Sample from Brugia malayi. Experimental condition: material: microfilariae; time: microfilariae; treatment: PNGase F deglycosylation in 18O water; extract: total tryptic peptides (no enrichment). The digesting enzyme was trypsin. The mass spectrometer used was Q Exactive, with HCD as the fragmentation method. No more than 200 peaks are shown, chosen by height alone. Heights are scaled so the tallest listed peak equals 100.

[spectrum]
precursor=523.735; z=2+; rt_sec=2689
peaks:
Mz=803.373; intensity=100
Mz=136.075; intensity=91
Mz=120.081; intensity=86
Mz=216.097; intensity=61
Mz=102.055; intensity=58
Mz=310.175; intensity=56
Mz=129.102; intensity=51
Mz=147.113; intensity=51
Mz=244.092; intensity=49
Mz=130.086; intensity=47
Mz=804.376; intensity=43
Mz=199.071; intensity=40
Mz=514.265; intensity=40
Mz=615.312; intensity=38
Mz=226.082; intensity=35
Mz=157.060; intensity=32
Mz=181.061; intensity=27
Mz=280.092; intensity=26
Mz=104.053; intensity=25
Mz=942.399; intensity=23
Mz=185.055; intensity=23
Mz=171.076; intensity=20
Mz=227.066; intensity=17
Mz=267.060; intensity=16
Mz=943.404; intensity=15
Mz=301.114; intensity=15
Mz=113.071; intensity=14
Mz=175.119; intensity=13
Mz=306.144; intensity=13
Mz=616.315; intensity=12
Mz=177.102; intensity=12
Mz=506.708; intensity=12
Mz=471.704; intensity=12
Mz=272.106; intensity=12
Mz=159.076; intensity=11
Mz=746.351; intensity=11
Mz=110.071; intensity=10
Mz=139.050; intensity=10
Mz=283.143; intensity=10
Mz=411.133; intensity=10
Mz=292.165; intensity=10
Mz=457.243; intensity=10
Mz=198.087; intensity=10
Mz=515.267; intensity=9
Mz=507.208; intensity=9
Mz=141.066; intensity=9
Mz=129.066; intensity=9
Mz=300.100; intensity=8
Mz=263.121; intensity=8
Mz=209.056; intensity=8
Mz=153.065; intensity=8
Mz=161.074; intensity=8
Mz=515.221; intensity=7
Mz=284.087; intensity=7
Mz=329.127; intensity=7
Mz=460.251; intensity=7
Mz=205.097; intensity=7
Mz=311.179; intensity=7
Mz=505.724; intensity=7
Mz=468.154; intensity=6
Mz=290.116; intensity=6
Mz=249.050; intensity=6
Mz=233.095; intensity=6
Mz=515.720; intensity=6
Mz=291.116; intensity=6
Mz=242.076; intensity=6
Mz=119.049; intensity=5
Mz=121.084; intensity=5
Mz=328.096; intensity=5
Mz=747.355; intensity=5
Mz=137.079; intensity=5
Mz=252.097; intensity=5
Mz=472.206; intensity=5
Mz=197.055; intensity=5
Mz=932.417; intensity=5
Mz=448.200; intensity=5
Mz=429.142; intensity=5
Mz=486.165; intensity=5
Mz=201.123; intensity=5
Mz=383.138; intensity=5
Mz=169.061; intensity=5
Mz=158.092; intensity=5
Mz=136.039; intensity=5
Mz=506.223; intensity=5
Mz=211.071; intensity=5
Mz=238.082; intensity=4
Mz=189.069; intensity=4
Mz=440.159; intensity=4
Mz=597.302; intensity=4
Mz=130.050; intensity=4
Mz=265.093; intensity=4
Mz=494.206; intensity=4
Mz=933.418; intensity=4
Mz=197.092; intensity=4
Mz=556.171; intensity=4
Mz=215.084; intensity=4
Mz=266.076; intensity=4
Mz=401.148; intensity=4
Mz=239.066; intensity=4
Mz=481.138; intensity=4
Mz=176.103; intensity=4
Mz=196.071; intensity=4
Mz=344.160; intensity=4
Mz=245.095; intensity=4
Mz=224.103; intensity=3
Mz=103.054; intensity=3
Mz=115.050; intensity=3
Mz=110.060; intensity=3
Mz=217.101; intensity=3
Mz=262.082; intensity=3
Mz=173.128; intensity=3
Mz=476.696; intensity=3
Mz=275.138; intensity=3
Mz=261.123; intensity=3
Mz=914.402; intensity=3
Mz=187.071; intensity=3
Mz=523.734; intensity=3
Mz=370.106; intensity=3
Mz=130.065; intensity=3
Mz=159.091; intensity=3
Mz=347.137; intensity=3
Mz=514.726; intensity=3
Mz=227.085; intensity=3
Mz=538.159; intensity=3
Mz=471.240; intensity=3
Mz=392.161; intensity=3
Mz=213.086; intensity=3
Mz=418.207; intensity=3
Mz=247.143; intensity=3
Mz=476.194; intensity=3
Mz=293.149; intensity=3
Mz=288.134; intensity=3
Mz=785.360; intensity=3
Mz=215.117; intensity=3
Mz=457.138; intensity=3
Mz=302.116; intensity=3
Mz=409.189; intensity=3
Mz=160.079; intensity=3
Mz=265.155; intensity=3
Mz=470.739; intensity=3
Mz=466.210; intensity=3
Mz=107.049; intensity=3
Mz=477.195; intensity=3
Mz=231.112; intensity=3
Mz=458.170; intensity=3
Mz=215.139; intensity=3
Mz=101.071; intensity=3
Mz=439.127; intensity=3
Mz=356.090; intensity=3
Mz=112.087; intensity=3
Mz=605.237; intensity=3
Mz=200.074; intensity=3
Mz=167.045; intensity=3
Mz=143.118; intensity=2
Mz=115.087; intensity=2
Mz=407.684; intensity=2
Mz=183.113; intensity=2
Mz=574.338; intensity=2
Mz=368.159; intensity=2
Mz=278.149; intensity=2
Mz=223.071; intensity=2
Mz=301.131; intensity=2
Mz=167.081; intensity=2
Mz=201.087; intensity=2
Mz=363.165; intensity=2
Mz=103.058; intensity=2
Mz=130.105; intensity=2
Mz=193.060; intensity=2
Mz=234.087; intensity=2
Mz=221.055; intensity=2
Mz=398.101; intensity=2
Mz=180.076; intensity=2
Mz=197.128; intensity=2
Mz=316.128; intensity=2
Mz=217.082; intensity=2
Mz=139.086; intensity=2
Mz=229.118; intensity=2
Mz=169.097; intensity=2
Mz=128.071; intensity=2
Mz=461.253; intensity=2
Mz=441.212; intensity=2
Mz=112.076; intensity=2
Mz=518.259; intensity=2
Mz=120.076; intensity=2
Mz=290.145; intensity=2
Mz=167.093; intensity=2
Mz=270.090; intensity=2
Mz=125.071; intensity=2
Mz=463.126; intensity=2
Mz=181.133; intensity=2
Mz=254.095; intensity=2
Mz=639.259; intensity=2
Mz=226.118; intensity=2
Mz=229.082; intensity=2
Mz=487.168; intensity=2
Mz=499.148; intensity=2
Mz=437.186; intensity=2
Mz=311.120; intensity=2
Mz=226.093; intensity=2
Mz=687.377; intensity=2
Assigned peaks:
ion	m/z
y1+	147.11
y2+	310.18
y3+	457.24
y4+	514.27
y5+	615.31
y6+	746.35
y7+	803.37
y8+	932.42
b2+	244.09
b3+	301.11
y1-H2O+	129.10
y1-NH3+	130.09
y2-H2O+	292.17
y2-NH3+	293.15
y5-H2O+	597.30
y7-H2O+	785.36
y8-H2O+	914.40
b2-H2O+	226.08
b2-NH3+	227.07
b3-NH3+	284.09
a2+	216.10
precursor-H2O++	514.73
precursor-NH3++	515.22
precursor++	523.73
internal TG-H2O	141.07
internal TG	159.08
internal GM-CO	161.07
internal EG-H2O	169.06
internal GF-CO	177.10
internal EG	187.07
internal GM	189.07
internal GF	205.10
internal MT-H2O	215.08
internal MT	233.10
internal GMT-H2O	272.11
internal TGF-H2O	288.13
internal GMT	290.12
internal TGF	306.14
internal GMTG	347.14
internal GFY	368.16
internal MTGF	437.19
imm(E)	102.06
imm(M)	104.05
imm(F)	120.08
imm(Y)	136.08
imm(E) 13C	103.06
imm(F) 13C	121.08
imm(Y) 13C	137.08
internal TG 13C	160.08
a2+ 13C	217.10
b2+ 13C	245.10
b3+ 13C	302.12
y2+ 13C	311.18
y4+ 13C	515.27
precursor-NH3++ 13C	515.72
y5+ 13C	616.32
y6+ 13C	747.36
y7+ 13C	804.38
y8+ 13C	933.42
First choice: NEGMTGFYK
Confidence: 0.99
Elemental formula: C46H67N11O15S | Calculated mass: 1045.4539 Da | Neutral mass: 1045.455 Da | Stretches of unproven order: none